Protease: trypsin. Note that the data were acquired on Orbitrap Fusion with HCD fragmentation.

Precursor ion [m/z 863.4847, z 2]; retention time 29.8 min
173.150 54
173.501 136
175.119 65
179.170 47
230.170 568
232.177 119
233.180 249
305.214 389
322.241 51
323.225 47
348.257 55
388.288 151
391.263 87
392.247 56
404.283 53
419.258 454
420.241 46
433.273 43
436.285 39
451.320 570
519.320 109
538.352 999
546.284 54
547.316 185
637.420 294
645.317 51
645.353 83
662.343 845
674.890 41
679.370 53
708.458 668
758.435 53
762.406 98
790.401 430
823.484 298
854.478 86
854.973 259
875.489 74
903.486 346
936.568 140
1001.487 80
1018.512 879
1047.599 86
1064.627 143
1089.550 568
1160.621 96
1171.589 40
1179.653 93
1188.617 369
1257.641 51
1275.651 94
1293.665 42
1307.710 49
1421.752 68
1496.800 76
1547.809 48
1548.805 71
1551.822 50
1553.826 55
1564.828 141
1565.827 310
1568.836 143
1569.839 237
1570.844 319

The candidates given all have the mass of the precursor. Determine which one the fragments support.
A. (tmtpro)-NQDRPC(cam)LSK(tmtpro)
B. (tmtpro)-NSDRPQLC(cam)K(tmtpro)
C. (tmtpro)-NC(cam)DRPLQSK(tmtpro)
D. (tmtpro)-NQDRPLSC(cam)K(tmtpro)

The answer is A. Ion types: b and y; matched: 10 for A, 4 for B, 6 for C and 8 for D.

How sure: probable
Fragment ions:
mz,ion
305.214,intact tag
391.263,a1
419.258,b1
451.320,y1
519.320,a2
538.352,y2
547.316,b2
645.317,b3-NH3
645.353,y8-H2O(2+)
662.343,b3
854.478,precursor-H2O(2+)
854.973,precursor-NH3(2+)
1047.599,y6-NH3
1064.627,y6
1160.621,a7
1171.589,b7-NH3
1179.653,y7
1188.617,b7
1257.641,b8-H2O
1275.651,b8
1307.710,y8